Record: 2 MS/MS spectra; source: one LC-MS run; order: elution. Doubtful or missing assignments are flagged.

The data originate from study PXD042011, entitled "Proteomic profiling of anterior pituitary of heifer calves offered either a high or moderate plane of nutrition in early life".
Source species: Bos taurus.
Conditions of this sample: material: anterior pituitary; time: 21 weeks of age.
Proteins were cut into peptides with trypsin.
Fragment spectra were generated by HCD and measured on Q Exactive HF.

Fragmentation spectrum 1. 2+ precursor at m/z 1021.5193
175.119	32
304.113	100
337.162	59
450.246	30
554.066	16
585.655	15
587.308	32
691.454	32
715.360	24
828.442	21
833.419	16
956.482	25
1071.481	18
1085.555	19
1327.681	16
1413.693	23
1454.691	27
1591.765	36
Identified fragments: {"175.119": "y(1)", "956.482": "y(7)", "1591.765": "y(13)", "337.162": "b(3)", "450.246": "b(4)", "587.308": "b(5)", "715.360": "b(6)", "828.442": "b(7)", "1085.555": "b(10)"}
Top candidate: AQHLHQLAADTFKEFER picked at isotope +1
Probability: 0.90
Next best: none in contention
Modified residues: none; Formula: C91H137N27O27; Share of listed intensity explained: 51%; Measured neutral mass: 2041.024 Da (M+1 peak); Stretches of unproven order: A1-H3, A8-D10, T11-E16

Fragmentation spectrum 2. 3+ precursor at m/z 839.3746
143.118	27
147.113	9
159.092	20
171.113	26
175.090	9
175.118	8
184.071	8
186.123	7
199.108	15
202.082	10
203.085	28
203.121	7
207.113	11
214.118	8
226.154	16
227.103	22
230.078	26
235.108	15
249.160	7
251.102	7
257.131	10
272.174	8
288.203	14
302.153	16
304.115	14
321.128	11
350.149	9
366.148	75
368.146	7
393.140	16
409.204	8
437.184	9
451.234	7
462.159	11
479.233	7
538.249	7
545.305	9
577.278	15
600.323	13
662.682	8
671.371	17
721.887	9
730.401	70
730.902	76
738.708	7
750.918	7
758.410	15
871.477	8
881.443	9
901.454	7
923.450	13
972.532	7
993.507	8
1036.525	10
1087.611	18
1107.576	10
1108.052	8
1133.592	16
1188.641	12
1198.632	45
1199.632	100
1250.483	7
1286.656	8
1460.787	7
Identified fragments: {"147.113": "y(1)", "409.204": "y(3)", "538.249": "y(4)", "1250.483": "y(10)", "171.113": "b(2)", "302.153": "b(3)", "901.454": "b(8)", "451.234": "b(8)++", "577.278": "b(10)++", "143.118": "a(2)"}
Top candidate: AVMVSHYIHDLSSEM[Oxidation]FN[Deamidated]EFDK
Probability: 0.80
Next best: none in contention
Measured neutral mass: 2515.102 Da